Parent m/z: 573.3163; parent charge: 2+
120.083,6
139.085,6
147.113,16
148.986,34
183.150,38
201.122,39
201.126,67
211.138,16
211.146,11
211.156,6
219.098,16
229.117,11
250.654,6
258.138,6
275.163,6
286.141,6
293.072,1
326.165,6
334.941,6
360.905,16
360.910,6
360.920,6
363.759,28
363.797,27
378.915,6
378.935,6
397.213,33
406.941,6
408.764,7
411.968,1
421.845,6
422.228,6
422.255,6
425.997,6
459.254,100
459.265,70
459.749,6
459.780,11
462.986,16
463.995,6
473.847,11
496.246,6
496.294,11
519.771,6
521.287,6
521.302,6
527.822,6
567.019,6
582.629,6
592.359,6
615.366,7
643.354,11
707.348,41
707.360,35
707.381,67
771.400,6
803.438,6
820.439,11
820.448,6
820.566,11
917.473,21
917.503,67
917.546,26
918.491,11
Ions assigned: 147.113 is y_1 +K; 275.163 is y_2 +Q; 422.228 is y_3 +F; 521.302 is y_4 +V; 592.359 is y_5 +A; 707.381 is y_6 +D; 820.448 is y_7 +I; 917.503 is y_8 +P; 459.254 is y_8++; 229.117 is b_2 +EV; 326.165 is b_3 +P; 258.138 is y_2-NH3; 803.438 is y_7-NH3; 201.122 is a_2; 286.141 is int(DAV); 120.083 is imm F; 459.749 is y_8++ 13C
Putative IDs:
1. EVPIDAVFQK (confident, 99%)
Mods: none
Chemical formula: C53H84N12O16
Theoretical neutral mass: 1144.6128 Da
Precursor mass error: +4.6 ppm
Intensity explained: 34%
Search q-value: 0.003
Observed mass: 1144.618 Da
Order not shown by the fragments: E1-V2

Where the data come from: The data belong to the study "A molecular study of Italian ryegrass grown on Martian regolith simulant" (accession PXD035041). Taxonomy: Lolium multiflorum. Recorded for this sample: material: root. The protease here was trypsin. The instrument was TripleTOF 6600.